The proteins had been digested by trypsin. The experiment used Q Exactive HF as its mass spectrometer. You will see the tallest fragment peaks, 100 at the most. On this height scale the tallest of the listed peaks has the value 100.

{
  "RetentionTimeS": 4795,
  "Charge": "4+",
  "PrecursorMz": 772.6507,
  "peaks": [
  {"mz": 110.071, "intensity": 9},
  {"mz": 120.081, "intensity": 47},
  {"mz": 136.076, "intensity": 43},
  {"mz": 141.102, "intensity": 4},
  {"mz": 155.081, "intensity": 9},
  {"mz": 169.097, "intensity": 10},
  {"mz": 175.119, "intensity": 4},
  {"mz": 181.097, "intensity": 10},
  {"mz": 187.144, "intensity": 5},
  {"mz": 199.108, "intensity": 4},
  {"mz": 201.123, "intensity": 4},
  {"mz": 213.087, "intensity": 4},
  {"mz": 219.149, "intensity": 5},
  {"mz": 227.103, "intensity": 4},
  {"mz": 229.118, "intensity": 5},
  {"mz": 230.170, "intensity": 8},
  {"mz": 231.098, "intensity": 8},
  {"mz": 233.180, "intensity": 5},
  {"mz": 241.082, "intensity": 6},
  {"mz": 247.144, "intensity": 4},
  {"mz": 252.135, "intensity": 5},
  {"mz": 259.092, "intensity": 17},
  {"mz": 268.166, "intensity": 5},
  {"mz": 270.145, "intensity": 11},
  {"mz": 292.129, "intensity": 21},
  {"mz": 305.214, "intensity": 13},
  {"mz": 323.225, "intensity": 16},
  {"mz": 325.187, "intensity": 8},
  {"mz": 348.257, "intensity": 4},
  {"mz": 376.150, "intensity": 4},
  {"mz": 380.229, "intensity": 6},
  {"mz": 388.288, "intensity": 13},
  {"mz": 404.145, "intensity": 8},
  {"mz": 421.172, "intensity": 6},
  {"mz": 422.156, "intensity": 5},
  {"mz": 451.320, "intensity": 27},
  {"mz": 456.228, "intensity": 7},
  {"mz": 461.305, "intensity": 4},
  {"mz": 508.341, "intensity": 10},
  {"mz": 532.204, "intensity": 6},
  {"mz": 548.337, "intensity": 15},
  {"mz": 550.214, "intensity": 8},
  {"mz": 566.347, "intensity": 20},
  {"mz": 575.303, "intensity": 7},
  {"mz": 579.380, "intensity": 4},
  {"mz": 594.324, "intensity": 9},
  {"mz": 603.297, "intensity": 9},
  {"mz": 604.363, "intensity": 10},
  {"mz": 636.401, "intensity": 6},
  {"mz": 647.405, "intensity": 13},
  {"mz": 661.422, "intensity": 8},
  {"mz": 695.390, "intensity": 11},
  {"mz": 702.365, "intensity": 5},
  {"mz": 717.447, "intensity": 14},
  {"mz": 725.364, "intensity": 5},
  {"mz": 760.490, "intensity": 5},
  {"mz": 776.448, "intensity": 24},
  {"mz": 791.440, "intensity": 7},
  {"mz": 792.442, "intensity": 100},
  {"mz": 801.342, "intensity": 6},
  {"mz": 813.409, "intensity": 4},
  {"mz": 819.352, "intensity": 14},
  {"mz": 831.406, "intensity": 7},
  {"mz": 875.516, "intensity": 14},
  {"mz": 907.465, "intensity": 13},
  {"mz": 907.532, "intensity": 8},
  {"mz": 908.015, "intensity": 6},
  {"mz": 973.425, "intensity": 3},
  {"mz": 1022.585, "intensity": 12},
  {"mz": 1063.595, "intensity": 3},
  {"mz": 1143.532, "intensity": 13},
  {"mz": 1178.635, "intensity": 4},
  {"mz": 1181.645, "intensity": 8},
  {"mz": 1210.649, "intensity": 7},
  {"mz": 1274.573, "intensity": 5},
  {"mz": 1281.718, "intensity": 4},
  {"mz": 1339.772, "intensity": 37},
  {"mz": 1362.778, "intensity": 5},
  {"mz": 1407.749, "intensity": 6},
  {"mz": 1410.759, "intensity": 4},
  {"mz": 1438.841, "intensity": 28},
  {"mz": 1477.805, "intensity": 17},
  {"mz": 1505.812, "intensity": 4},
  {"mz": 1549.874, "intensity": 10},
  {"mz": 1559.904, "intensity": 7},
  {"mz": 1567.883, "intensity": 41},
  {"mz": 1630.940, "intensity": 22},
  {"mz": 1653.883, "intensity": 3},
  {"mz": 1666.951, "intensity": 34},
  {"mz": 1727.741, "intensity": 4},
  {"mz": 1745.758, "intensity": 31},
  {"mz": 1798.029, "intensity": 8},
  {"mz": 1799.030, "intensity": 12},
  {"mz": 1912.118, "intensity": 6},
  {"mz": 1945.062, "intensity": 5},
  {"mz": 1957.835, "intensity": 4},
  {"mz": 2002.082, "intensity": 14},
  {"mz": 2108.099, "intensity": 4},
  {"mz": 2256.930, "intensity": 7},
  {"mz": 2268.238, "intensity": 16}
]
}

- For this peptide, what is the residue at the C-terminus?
  Lysine (K).

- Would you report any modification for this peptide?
  Yes, it carries a TMTpro tag on K17 and a TMTpro tag on K22.

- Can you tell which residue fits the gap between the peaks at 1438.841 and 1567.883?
  That is a gap of 129.042, so it matches glutamate (E) (residue mass 129.043).

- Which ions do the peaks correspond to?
  792.442 is y(4) | 120.081 is Imm-F | 136.076 is Imm-Y | 1567.883 is y(8) | 1339.772 is y(6) | 1666.951 is y(9) | 1438.841 is y(7) | 451.320 is y(1) | 776.448 is int EVK(tmtpro)D | 292.129 is int YQ | 566.347 is y(2) | 259.092 is b(2) | 548.337 is y(2)-H2O | 819.352 is b(7) | 2002.082 is y(12) | 1143.532 is b(11) | 647.405 is int VK(tmtpro)D | 305.214 is intact tag | 907.465 is y(5) | 695.390 is y(3) | 270.145 is int PAT | 169.097 is int PA | 1549.874 is y(8)-H2O | 181.097 is int TP-H2O | 603.297 is int PGLGMF | 155.081 is int PG | 404.145 is b(3)-H2O | 231.098 is a(2) | 661.422 is int EVK(tmtpro) | 325.187 is int PGLG | 550.214 is b(4) | 456.228 is int PGLGM | 421.172 is int EYQ | 532.204 is b(4)-H2O | 801.342 is b(7)-H2O | 241.082 is b(2)-H2O | 1274.573 is b(12) | 229.118 is int VE | 219.149 is int FV-CO | 422.156 is b(3) | 268.166 is int PGL | 760.490 is int VEVK(tmtpro) | 252.135 is int PAT-H2O | 1945.062 is y(11) | 199.108 is int TP | 213.087 is int DP | 141.102 is int PA-CO | 227.103 is int PE | 201.123 is int VE-CO | 247.144 is int FV | 973.425 is b(9)

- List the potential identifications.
  EEYQPATPGLGMFVEVK(tmtpro)DPEDK(tmtpro), 99%

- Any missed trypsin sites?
  Missed cleavage count: 1; located after K17.